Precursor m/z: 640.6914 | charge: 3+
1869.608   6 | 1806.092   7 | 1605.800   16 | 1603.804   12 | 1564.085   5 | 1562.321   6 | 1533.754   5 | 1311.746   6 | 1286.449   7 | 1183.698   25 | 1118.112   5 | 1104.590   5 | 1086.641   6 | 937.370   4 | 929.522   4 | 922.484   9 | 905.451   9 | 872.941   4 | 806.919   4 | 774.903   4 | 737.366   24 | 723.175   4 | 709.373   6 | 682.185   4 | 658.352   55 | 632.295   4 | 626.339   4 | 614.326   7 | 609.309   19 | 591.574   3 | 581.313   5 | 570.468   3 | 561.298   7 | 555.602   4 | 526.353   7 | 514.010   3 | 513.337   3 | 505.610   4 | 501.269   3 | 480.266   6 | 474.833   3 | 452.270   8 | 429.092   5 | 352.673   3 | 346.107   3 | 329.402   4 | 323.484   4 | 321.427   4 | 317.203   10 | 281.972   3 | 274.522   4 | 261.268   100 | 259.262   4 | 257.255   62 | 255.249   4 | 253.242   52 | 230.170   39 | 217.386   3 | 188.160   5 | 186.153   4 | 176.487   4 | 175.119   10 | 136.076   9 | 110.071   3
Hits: {"[+229.1629]-SYEQPAK[+229.1629]PPTTSR": 0.99}
PTMs: a TMT 6/10/11-plex tag on the N-terminus and a TMT 6/10/11-plex tag on K7 | Elemental formula: C79[13C]8H140N20[15N]2O26 | Monoisotopic mass: 1919.0518 Da | Share of listed intensity explained: 37% | Backbone bonds with an ion: 9 of 12 | Protein match: Uncharacterized protein (MGAL_10B086313, A0A8B6H7L9) | Position in protein: 796-808 | Taxon: Mytilus galloprovincialis | Neutral mass: 1919.052 Da
Annotation:
1869.608   6 (n/a) | 1806.092   7 (n/a) | 1605.800   16 (n/a) | 1603.804   12 (n/a) | 1564.085   5 (n/a) | 1562.321   6 (n/a) | 1533.754   5 (n/a) | 1311.746   6 (y10) | 1286.449   7 (n/a) | 1183.698   25 (y9) | 1118.112   5 (n/a) | 1104.590   5 (n/a) | 1086.641   6 (y8) | 937.370   4 (n/a) | 929.522   4 (n/a) | 922.484   9 (n/a) | 905.451   9 (b6) | 872.941   4 (n/a) | 806.919   4 (n/a) | 774.903   4 (n/a) | 737.366   24 (b4) | 723.175   4 (n/a) | 709.373   6 (a4) | 682.185   4 (n/a) | 658.352   55 (y6) | 632.295   4 (n/a) | 626.339   4 (n/a) | 614.326   7 (n/a) | 609.309   19 (b3) | 591.574   3 (n/a) | 581.313   5 (a3) | 570.468   3 (n/a) | 561.298   7 (y5) | 555.602   4 (n/a) | 526.353   7 (internal PAK[+229.1629]) | 514.010   3 (n/a) | 513.337   3 (n/a) | 505.610   4 (n/a) | 501.269   3 (n/a) | 480.266   6 (b2) | 474.833   3 (n/a) | 452.270   8 (a2) | 429.092   5 (n/a) | 352.673   3 (n/a) | 346.107   3 (n/a) | 329.402   4 (n/a) | 323.484   4 (n/a) | 321.427   4 (n/a) | 317.203   10 (b1) | 281.972   3 (n/a) | 274.522   4 (n/a) | 261.268   100 (n/a) | 259.262   4 (n/a) | 257.255   62 (n/a) | 255.249   4 (n/a) | 253.242   52 (n/a) | 230.170   39 (intact tag) | 217.386   3 (n/a) | 188.160   5 (n/a) | 186.153   4 (n/a) | 176.487   4 (n/a) | 175.119   10 (y1) | 136.076   9 (imm. Y) | 110.071   3 (n/a)

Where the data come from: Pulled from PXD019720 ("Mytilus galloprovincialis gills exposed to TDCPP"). Material from Mytilus galloprovincialis was analysed. Sample conditions: run type: fraction series; material: gills; mixed conditions: control, solvent control (acetone) and TDCPP 10 µg/L at 7 and 28 days; extract: high pH reversed-phase peptide fraction; fraction: fraction 5. Proteolysis: trypsin. Instrument of acquisition: LTQ Orbitrap Elite.